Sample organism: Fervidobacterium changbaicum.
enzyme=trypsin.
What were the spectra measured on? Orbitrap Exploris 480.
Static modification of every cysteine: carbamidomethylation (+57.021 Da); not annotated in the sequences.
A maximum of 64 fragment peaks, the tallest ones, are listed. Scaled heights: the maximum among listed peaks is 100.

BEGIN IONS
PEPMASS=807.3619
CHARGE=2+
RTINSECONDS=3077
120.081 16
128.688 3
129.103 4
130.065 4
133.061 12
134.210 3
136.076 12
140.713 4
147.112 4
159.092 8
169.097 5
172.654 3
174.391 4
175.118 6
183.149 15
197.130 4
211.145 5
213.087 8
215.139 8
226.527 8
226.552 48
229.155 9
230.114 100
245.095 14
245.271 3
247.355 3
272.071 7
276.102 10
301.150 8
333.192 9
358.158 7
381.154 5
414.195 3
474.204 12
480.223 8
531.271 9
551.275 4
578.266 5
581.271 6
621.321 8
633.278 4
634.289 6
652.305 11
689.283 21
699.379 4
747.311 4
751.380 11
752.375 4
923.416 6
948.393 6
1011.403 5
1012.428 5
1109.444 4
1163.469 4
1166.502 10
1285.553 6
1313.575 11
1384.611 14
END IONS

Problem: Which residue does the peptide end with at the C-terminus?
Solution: N (asparagine).

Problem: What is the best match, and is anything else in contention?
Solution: DAGHVTAVGDEGGFAPN (99%)

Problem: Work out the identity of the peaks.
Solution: 120.081 is immonium F | 133.061 is y1 | 169.097 is AP internal | 213.087 is y2-NH3 | 230.114 is y2 | 301.150 is y3 | 381.154 is b4 | 480.223 is b5 | 581.271 is b6 | 634.289 is b7-H2O | 652.305 is b7 | 751.380 is b8 | 923.416 is b10 | 1166.502 is b13 | 1313.575 is b14 | 1384.611 is b15

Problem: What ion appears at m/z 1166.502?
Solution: m/z 1166.502 is labelled b13, which refers to the first 13 residues (DAGHVTAVGDEGG), charge 1+.